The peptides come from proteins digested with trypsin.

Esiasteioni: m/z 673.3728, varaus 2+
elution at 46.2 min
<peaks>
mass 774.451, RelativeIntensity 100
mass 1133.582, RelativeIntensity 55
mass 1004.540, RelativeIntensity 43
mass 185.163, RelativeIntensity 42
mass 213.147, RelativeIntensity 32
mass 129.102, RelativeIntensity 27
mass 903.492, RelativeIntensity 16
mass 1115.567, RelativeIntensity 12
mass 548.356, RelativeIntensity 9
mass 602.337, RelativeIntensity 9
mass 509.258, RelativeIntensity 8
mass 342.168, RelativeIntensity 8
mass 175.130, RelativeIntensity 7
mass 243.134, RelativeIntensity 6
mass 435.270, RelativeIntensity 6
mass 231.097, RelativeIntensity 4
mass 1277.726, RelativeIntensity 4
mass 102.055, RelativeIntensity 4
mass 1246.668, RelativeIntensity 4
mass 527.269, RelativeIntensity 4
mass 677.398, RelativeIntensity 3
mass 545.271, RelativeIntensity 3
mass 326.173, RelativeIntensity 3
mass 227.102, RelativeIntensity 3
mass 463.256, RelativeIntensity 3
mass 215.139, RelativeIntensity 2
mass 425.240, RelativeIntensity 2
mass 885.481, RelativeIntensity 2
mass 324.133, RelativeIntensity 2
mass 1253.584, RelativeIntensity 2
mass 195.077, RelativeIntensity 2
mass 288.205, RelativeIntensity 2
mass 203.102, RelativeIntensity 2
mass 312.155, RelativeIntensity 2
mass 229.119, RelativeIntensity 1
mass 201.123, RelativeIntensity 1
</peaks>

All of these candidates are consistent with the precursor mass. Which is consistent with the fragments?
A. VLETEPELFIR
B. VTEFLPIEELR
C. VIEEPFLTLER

A, i.e. VLETEPELFIR. Matching b and y ions: 9 for A, 3 for B and 3 for C.

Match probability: 0.99
Fragment annotation:
ion	m/z
y6	774.451
y9	1133.582
y8	1004.540
a2	185.163
y7	903.492
y9-H2O	1115.567
y4	548.356
LE internal	243.134
y3	435.270
ET internal	231.097
immonium E	102.055
y10	1246.668
y5	677.398
EP internal	227.102
LE-CO internal	215.139
b4-H2O	425.240
y7-H2O	885.481
y2	288.205
ET-CO internal	203.102